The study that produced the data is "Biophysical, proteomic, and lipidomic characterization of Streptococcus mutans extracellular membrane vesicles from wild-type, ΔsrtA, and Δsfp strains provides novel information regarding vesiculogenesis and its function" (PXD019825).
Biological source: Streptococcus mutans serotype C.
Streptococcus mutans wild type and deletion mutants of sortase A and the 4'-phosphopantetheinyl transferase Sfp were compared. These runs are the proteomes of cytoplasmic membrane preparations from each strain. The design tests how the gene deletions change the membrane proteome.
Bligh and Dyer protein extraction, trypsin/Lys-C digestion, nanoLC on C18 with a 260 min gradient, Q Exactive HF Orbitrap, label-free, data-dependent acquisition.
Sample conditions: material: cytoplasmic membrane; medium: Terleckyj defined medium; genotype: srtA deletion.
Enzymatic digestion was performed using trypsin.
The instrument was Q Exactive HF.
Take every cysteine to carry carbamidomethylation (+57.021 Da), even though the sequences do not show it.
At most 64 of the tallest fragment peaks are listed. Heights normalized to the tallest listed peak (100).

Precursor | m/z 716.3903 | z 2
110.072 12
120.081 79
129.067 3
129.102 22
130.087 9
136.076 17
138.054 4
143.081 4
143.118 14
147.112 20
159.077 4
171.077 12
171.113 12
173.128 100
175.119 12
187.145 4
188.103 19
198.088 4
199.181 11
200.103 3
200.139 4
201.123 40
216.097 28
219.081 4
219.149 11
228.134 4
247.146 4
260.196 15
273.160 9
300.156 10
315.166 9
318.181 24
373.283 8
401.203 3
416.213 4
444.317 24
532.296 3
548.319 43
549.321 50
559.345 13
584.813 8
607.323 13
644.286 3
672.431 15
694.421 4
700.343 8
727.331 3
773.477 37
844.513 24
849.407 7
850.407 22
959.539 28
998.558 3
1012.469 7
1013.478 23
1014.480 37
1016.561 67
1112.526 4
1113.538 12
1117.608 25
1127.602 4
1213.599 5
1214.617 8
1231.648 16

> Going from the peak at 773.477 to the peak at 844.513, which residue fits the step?
That is a gap of 71.036, so it matches alanine (A) (residue mass 71.037).

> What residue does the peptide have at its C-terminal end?
K (lysine).

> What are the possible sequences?
  SLNTGN(+0.98)ATLDALLK	high

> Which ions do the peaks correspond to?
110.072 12 ?
120.081 79 ?
129.067 3 ?
129.102 22 y1-H2O
130.087 9 y1-NH3
136.076 17 ?
138.054 4 ?
143.081 4 ?
143.118 14 ?
147.112 20 y1
159.077 4 int(TG)
171.077 12 ?
171.113 12 ?
173.128 100 a2
175.119 12 ?
187.145 4 ?
188.103 19 int(NT-CO)
198.088 4 int(NT-H2O)
199.181 11 ?
200.103 3 ?
200.139 4 int(LN-CO)
201.123 40 b2
216.097 28 int(NT)
219.081 4 ?
219.149 11 ?
228.134 4 int(LN)
247.146 4 ?
260.196 15 y2
273.160 9 ?
300.156 10 int(LDA)
315.166 9 b3
318.181 24 ?
373.283 8 y3
401.203 3 int(N(+0.98)ATL)
416.213 4 b4
444.317 24 y4
532.296 3 ?
548.319 43 ?
549.321 50 ?
559.345 13 y5
584.813 8 ?
607.323 13 y12-H2O²⁺
644.286 3 ?
672.431 15 y6
694.421 4 ?
700.343 8 ?
727.331 3 ?
773.477 37 y7
844.513 24 y8
849.407 7 ?
850.407 22 ?
959.539 28 y9
998.558 3 y10-H2O
1012.469 7 ?
1013.478 23 ?
1014.480 37 ?
1016.561 67 y10
1112.526 4 ?
1113.538 12 ?
1117.608 25 y11
1127.602 4 ?
1213.599 5 ?
1214.617 8 y12-NH3
1231.648 16 y12

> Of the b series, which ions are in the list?
b2, b3 and b4.

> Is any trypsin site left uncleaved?
No.

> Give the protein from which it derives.
Mid-cell-anchored protein Z (mapZ, A0AAX1JZV0), residues 344 to 357.